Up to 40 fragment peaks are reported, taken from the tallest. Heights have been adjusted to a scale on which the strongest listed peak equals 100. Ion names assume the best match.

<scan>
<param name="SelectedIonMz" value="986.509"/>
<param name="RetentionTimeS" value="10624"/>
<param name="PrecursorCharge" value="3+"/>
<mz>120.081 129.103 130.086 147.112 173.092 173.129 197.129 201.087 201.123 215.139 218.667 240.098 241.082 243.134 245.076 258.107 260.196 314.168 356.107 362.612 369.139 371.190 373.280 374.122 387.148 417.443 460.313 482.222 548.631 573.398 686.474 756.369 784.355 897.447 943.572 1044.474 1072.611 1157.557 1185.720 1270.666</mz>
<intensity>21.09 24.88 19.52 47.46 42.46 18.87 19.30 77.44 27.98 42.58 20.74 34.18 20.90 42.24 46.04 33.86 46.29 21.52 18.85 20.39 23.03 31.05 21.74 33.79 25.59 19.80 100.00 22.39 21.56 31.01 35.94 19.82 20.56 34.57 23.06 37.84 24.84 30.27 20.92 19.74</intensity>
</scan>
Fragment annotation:
- y1 +K, 147.112
- y2 +I, 260.196
- y3 +L, 373.280
- y4 +S, 460.313
- y5 +I, 573.398
- y6 +I, 686.474
- y8 +QE, 943.572
- y9 +E, 1072.611
- y10 +L, 1185.720
- b2 +AE, 201.087
- b3 +I, 314.168
- b7, 784.355
- b8 +I, 897.447
- b9 +M[+15.9949], 1044.474
- b10 +L, 1157.557
- b11 +L, 1270.666
- y1-H2O, 129.103
- y1-NH3, 130.086
- a2, 173.092
- a7, 756.369
- internal-IS-CO, 173.129
- internal-IS, 201.123
- internal-EI-CO, 215.139
- internal-EQ-H2O, 240.098
- internal-EI, 243.134
- internal-ED, 245.076
- internal-EQ, 258.107
- internal-EQE-H2O, 369.139
- internal-LEQ, 371.190
- internal-EQE, 387.148
- F immonium, 120.081
Top hit: AEIFEGHIM[+15.9949]LLEDEELEQEIISLIK (99%)
Calculated monoisotopic mass: 2956.4991 Da | Cleavages seen: 16 of 24 | Source protein: Phosphoenolpyruvate-protein phosphotransferase (ptsI, B4EZR7) | Location: 70-94 | Precursor neutral mass: 2956.505 Da | Order not fixed by the main ion series: A1-E2, F4-H7, E12-E15, Q18-E19

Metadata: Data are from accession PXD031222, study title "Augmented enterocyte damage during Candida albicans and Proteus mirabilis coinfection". Species listed for the study: Candida albicans and Proteus mirabilis HI4320. Sample details: strain: HI4320; medium: KBM cell culture medium; treatment: none (unconditioned medium); time: 5 h. Digestion of the proteins employed trypsin. The instrument used was Q Exactive HF.